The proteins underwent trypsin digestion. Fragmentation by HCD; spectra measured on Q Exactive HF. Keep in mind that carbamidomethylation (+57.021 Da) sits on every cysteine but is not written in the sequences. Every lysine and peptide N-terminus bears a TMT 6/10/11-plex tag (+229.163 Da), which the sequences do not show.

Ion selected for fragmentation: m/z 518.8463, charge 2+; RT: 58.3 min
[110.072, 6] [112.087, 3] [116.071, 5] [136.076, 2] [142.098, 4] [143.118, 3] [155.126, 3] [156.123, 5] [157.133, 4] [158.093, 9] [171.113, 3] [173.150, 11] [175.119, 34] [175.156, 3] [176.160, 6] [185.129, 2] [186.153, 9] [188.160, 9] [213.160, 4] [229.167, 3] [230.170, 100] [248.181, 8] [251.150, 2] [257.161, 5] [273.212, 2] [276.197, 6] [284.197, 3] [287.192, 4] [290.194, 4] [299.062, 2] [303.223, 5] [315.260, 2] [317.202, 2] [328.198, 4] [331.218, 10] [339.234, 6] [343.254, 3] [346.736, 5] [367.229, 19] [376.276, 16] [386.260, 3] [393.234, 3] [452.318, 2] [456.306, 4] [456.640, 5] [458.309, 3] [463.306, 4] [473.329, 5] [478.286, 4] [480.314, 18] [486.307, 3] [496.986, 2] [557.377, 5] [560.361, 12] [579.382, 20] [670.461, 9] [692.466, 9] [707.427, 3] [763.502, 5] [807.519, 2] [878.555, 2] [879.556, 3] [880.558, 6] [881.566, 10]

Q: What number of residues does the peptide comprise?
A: Length: 7 residues.

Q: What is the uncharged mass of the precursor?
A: 1035.678 Da, calculated as (m/z − 1.00728) × 2.

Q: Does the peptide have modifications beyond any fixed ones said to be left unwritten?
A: Nope.

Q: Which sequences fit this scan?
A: HLVLAVR
Match probability: 99%

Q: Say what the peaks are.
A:
- imm H, 110.072
- imm R-NH3, 112.087
- y1-NH3, 158.093
- y1, 175.119
- tag ion, 230.170
- y2-NH3, 257.161
- internal-VLA, 284.197
- y3-NH3, 328.198
- a1, 339.234
- b4 2+, 346.736
- b1, 367.229
- a2, 452.318
- y4, 458.309
- b2, 480.314
- y5, 557.377
- b3, 579.382
- y6, 670.461
- b4, 692.466
- b5, 763.502

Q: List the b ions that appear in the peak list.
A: b1, b2, b3, b4 and b5.

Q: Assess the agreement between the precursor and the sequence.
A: The expected m/z is 518.8451, making the error +2.4 ppm.

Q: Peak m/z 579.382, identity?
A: Identity of m/z 579.382: b3 - the first 3 residues (HLV), charge 1+.